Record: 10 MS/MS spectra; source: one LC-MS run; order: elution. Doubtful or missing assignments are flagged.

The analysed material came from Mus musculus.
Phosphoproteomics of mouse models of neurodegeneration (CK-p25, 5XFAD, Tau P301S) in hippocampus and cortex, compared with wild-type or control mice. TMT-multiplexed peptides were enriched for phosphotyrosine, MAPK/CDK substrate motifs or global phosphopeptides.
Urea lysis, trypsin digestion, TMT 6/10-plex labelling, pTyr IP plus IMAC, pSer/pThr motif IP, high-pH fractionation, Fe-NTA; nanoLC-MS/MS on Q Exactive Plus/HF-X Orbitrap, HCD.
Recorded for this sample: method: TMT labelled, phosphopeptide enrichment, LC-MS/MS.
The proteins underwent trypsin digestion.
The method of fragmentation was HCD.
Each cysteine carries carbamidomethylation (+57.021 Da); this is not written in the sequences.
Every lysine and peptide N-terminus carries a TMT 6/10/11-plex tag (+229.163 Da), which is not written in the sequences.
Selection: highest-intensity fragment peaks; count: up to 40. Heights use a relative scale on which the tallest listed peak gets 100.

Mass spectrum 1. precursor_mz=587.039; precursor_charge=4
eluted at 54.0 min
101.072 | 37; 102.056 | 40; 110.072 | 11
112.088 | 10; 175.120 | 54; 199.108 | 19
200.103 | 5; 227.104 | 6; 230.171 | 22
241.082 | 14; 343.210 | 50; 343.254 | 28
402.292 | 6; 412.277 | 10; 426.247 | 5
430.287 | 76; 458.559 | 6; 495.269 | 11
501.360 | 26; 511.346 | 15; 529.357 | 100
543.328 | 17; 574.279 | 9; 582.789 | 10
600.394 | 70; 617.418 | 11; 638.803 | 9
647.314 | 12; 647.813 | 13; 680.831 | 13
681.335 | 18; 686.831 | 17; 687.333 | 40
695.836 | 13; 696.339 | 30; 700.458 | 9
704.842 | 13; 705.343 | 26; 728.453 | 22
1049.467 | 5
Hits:
* LSVAQEPETCRPHST[+79.9663]PAR | 0.90
* LSVAQEPETCRPHS[+79.9663]TPAR | 0.05
Share of listed intensity explained: 72%
Labelled peaks (best match): 529.357 -> b3, 430.287 -> b2, 600.394 -> b4, 175.120 -> y1, 343.210 -> y3, 102.056 -> E immonium, 101.072 -> Q immonium, 343.254 -> b1, 501.360 -> a3, 230.171 -> cleaved tag, 728.453 -> b5, 199.108 -> int. EP-CO, 511.346 -> b3-H2O, 647.813 -> y11-H3PO4++ M+1, 695.836 -> y12-H3PO4++, 647.314 -> y11-H3PO4++, 110.072 -> H immonium, 412.277 -> b2-H2O, 112.088 -> R-NH3 immonium, 700.458 -> a5, 227.104 -> int. EP, 402.292 -> a2, 200.103 -> int. AQ, 426.247 -> y4-H3PO4

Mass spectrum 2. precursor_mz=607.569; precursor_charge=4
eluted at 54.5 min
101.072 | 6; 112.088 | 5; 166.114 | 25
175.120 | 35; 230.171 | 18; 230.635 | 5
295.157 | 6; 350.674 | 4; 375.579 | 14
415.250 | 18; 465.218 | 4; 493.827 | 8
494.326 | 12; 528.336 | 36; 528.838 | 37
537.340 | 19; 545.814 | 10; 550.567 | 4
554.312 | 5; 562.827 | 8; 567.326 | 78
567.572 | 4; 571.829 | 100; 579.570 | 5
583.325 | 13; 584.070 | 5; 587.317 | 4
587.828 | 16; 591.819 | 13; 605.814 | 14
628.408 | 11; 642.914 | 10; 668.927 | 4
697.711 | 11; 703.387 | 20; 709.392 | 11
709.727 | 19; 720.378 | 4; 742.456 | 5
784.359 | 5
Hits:
* GQLTKS[+79.9663]PLAQM[+15.9949]EEERR | 0.95
Share of listed intensity explained: 29% | Protein: Septin-7 (Septin7, O55131)
Labelled peaks: 528.336 -> b3, 175.120 -> y1, 166.114 -> y2++, 415.250 -> b2, 230.171 -> cleaved tag, 709.392 -> b9-NH3++, 493.827 -> b5++, 101.072 -> Q immonium, 295.157 -> y4++, 230.635 -> y3++, 112.088 -> R-NH3 immonium, 668.927 -> b9-H3PO4++, 350.674 -> y5-H2O++

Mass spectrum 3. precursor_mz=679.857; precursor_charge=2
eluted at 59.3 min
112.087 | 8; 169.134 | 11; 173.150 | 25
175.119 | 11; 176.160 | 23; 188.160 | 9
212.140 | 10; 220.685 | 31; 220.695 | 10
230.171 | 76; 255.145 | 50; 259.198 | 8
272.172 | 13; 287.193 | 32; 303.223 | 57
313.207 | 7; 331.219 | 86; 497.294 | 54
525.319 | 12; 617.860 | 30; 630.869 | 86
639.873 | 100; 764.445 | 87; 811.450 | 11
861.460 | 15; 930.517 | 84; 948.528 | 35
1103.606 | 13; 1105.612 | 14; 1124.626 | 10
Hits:
* TPS[+79.9663]PAAGPVPR | 0.95
Share of listed intensity explained: 61% | Protein: Inactive phospholipase C-like protein 2 (Plcl2, Q8K394)
Labelled peaks: 764.445 -> y8, 331.219 -> b1, 630.869 -> prec-H3PO4++, 930.517 -> y10-H3PO4, 230.171 -> cleaved tag, 303.223 -> a1, 497.294 -> b3-H3PO4, 255.145 -> y2-NH3, 272.172 -> y2, 525.319 -> y5, 175.119 -> y1, 112.087 -> R-NH3 immonium

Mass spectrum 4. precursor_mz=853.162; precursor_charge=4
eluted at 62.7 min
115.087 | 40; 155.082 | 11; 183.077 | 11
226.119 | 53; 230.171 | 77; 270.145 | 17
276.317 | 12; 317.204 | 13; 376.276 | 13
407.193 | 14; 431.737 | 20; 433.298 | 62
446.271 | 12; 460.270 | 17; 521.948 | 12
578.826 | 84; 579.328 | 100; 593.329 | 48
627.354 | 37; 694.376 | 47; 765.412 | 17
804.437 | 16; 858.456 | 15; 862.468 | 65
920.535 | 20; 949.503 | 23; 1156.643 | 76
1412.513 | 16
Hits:
* HERPAVPGT[+79.9663]PPPDCTPQAQDSPATCGK | 0.90
Share of listed intensity explained: 82% | Protein: eIF-2-alpha kinase GCN2 (Eif2ak4, Q9QZ05)
Labelled peaks: 579.328 -> b9-H3PO4++ M+1, 578.826 -> b9-H3PO4++, 230.171 -> cleaved tag, 1156.643 -> b9-H3PO4, 862.468 -> y6, 433.298 -> y2, 226.119 -> int. PQ, 593.329 -> y3, 694.376 -> y4, 627.354 -> b10-H3PO4++, 949.503 -> y7, 431.737 -> y6++, 460.270 -> b6++, 270.145 -> int. PAT, 765.412 -> y5, 407.193 -> int. PPPD, 376.276 -> y1, 155.082 -> int. PG

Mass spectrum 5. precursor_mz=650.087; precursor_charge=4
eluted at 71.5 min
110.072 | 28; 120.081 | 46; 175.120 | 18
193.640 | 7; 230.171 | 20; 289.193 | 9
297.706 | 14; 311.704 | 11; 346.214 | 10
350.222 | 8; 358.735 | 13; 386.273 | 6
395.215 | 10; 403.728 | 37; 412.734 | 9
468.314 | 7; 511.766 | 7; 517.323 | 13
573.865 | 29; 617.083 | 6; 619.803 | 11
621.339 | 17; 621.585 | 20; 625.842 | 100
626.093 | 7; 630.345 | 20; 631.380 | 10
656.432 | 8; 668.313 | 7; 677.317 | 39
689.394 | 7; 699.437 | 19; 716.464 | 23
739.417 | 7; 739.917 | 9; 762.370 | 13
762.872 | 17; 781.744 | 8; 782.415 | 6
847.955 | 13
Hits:
* RVHS[+79.9663]DSETDDIGFIPSKR | 0.95
Share of listed intensity explained: 61% | Protein: Disks large homolog 4 (Dlg4, Q62108)
Labelled peaks: 120.081 -> F immonium, 677.317 -> b10-H3PO4++, 403.728 -> b5-H3PO4++, 573.865 -> y8++, 110.072 -> H immonium, 716.464 -> y4, 230.171 -> cleaved tag, 699.437 -> y4-NH3, 175.120 -> y1, 762.872 -> b12-H3PO4++ M+1, 762.370 -> b12-H3PO4++, 358.735 -> y4++, 517.323 -> y7++, 619.803 -> b9-H3PO4++, 311.704 -> b3++, 346.214 -> b4-H3PO4++, 631.380 -> y9++, 739.917 -> y11++ M+1, 350.222 -> y4-NH3++, 739.417 -> y11++, 511.766 -> b7-H3PO4++, 468.314 -> b2-NH3, 193.640 -> b1++, 386.273 -> b1

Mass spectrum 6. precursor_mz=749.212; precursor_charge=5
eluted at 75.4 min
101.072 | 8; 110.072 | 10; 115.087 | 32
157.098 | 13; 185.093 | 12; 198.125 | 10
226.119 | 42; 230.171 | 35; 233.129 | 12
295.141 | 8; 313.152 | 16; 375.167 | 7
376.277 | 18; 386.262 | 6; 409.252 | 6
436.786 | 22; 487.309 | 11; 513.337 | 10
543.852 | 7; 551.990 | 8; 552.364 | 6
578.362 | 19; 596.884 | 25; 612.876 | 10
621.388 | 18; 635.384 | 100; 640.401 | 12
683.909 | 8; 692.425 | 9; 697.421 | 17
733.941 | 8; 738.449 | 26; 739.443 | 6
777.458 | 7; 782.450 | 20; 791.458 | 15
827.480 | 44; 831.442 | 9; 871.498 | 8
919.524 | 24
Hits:
* AVKDTLS[+79.9663]NPQSPQPSPYNSPKPQHK | 0.95
Share of listed intensity explained: 78% | Protein: E3 ubiquitin-protein ligase NEDD4-like (Nedd4l, Q8CFI0)
Labelled peaks: 635.384 -> b8-H3PO4++, 827.480 -> y10++, 226.119 -> int. PQ, 230.171 -> cleaved tag, 738.449 -> y4, 596.884 -> y6++, 919.524 -> y12++, 436.786 -> b4++, 578.362 -> b7-H3PO4++, 376.277 -> y1, 697.421 -> y8++, 313.152 -> int. PQS, 791.458 -> b11-H3PO4++, 157.098 -> int. SP-CO, 185.093 -> int. SP, 640.401 -> y7++, 487.309 -> b5++, 110.072 -> H immonium, 513.337 -> y2, 198.125 -> int. PQ-CO, 831.442 -> b11-H2O++, 551.990 -> y10+++, 683.909 -> b9-H3PO4++, 295.141 -> int. PQS-H2O, 101.072 -> Q immonium, 375.167 -> int. PYN, 543.852 -> b6++

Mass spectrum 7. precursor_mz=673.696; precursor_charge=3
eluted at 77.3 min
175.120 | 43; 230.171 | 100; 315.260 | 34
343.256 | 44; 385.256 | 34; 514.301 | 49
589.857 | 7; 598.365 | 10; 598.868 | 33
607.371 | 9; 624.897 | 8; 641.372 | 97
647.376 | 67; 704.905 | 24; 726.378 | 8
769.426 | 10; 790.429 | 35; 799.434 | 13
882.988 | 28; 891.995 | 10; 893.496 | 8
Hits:
* LPNSKQS[+79.9663]PDEPLR | 0.75
* LPNS[+79.9663]KQSPDEPLR | 0.25
Protein: TAR DNA-binding protein 43 (Tardbp, Q921F2)
Labelled peaks (best match): 230.171 -> cleaved tag, 514.301 -> y4, 343.256 -> b1, 175.120 -> y1, 315.260 -> a1, 385.256 -> y3, 598.365 -> b7-H3PO4++, 726.378 -> y6

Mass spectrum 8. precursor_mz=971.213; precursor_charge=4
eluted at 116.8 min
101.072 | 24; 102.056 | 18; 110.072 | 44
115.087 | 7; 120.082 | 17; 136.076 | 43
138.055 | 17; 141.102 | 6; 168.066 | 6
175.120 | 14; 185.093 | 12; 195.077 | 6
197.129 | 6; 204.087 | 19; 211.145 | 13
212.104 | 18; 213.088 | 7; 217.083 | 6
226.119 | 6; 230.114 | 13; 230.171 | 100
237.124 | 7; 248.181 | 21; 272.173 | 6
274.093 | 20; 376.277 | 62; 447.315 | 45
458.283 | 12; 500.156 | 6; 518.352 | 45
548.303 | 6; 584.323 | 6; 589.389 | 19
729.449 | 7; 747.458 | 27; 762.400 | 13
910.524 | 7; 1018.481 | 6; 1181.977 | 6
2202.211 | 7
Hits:
* LDGS[+79.9663]M[+15.9949]ETTSEIVDSASHDCPLATQTYGTAAAK | 0.45
* LDGSM[+15.9949]ET[+79.9663]TSEIVDSASHDCPLATQTYGTAAAK | 0.10
* LDGSM[+15.9949]ETTS[+79.9663]EIVDSASHDCPLATQTYGTAAAK | 0.05
* LDGSM[+15.9949]ETT[+79.9663]SEIVDSASHDCPLATQTYGTAAAK | 0.05
Labelled peaks (best match): 230.171 -> cleaved tag, 376.277 -> y1, 447.315 -> y2, 518.352 -> y3, 110.072 -> H immonium, 136.076 -> Y immonium, 747.458 -> y6, 101.072 -> Q immonium, 589.389 -> y4, 102.056 -> E immonium, 212.104 -> int. TQ-H2O, 211.145 -> int. PL, 230.114 -> int. TQ, 458.283 -> b2, 729.449 -> y6-H2O, 910.524 -> y7, 584.323 -> b4-H3PO4, 500.156 -> int. SHDC, 217.083 -> int. SE

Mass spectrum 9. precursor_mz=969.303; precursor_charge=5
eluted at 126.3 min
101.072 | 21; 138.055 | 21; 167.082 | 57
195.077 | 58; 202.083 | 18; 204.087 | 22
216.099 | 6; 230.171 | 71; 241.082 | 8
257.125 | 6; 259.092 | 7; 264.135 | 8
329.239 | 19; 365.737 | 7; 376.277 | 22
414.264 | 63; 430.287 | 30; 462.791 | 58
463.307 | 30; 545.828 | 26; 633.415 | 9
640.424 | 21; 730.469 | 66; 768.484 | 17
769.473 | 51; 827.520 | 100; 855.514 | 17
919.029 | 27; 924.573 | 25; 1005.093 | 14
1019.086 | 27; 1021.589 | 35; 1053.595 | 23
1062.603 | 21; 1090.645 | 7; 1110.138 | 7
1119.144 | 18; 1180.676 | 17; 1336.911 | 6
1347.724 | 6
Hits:
* VTPLQSPIDKPSDSLSIGNGDNSQQISNSDTPS[+79.9663]PPPGLSK | 0.85
Share of listed intensity explained: 78% | Protein: Isoform 2 of CCR4-NOT transcription complex subunit 4 (Cnot4, Q8BT14-2)
Labelled peaks: 827.520 -> y6, 230.171 -> cleaved tag, 730.469 -> y5, 414.264 -> y6++, 462.791 -> y7++, 769.473 -> b10++, 463.307 -> y2, 430.287 -> b2, 919.029 -> b13++, 1019.086 -> b15++, 545.828 -> y9-H3PO4++, 924.573 -> y7, 1053.595 -> b16-H2O++, 376.277 -> y1, 1062.603 -> b16++, 101.072 -> Q immonium, 640.424 -> b4, 329.239 -> b1, 1119.144 -> b17++, 202.083 -> int. NS, 768.484 -> b5, 1180.676 -> b9, 855.514 -> b6, 633.415 -> y4, 1110.138 -> b17-H2O++, 365.737 -> y5++, 1090.645 -> y9-H3PO4, 257.125 -> int. QQ, 216.099 -> int. QS, 1347.724 -> b22++

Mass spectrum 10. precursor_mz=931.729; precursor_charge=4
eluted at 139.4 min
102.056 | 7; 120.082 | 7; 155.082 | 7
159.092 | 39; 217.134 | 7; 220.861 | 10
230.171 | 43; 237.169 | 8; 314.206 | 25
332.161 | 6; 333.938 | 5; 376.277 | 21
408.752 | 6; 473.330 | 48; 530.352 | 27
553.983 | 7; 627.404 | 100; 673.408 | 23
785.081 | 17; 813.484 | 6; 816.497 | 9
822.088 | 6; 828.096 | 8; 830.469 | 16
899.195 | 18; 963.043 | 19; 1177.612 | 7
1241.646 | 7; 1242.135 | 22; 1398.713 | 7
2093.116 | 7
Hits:
* NKDGKDQGEPVS[+79.9663]PSEDEPFSWPGPK | 0.85
Share of listed intensity explained: 79% | Protein: Rho GTPase-activating protein 21 (Arhgap21, Q6DFV3)
Labelled peaks: 627.404 -> y4, 473.330 -> y2, 230.171 -> cleaved tag, 159.092 -> W immonium, 530.352 -> y3, 314.206 -> y4++, 673.408 -> b6++, 376.277 -> y1, 963.043 -> b12-H3PO4++, 830.469 -> b9++, 816.497 -> b3, 237.169 -> y2++, 120.082 -> F immonium, 1241.646 -> b17-H3PO4++, 155.082 -> int. PG, 102.056 -> E immonium, 553.983 -> b9+++, 813.484 -> y5, 408.752 -> b3++, 332.161 -> int. PFS